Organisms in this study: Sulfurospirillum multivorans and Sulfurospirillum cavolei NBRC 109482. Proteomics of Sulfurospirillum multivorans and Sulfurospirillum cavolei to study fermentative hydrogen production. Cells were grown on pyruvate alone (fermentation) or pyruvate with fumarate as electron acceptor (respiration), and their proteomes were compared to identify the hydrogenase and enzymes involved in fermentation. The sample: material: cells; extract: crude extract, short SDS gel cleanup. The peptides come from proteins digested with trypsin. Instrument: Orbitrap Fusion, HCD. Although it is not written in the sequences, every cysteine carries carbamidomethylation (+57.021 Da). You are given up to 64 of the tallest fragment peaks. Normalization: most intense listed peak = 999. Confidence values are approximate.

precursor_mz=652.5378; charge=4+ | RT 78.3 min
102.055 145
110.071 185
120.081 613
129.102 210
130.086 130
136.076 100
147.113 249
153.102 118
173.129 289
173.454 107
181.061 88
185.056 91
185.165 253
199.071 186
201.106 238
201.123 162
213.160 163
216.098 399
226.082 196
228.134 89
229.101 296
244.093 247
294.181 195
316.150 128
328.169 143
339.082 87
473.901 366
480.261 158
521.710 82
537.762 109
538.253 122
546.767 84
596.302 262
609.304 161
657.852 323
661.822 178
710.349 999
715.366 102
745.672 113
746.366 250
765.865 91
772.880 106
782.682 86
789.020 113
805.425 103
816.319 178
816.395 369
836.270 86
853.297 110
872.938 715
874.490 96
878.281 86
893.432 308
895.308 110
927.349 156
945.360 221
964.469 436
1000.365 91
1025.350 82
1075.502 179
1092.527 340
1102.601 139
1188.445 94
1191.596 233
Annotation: 147.11 (y1), 294.18 (y2), 480.26 (y3), 609.30 (y4), 746.37 (y5), 893.43 (y6), 964.47 (y7), 1092.53 (y8), 546.77 (y8^2), 1191.60 (y9), 596.30 (y9^2), 661.82 (y10^2), 710.35 (y11^2), 473.90 (y11^3), 745.67 (y18^3), 244.09 (b2), 1188.45 (b10), 129.10 (y1-H2O), 130.09 (y1-NH3), 1075.50 (y8-NH3), 537.76 (y8-H2O^2), 538.25 (y8-NH3^2), 765.87 (y12-H2O^2), 226.08 (b2-H2O), 895.31 (b8-NH3), 216.10 (a2), 201.11 (internal PM-CO), 228.13 (internal VQ), 229.10 (internal PM), 328.17 (internal PMV), 102.06 (imm(E)), 110.07 (imm(H)), 120.08 (imm(F))
Top hit: NEESAHEDFEPMVQAFHEWFK (very high)
Mods: none | Elemental formula: C118H159N29O37S | Calculated mass: 2606.1172 Da | Explained intensity: 61% | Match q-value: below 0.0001 | From protein: Redox-active protein (SMUL_2097, A0AA86AP79) | Protein's organism: Sulfurospirillum multivorans | Measured neutral mass: 2606.122 Da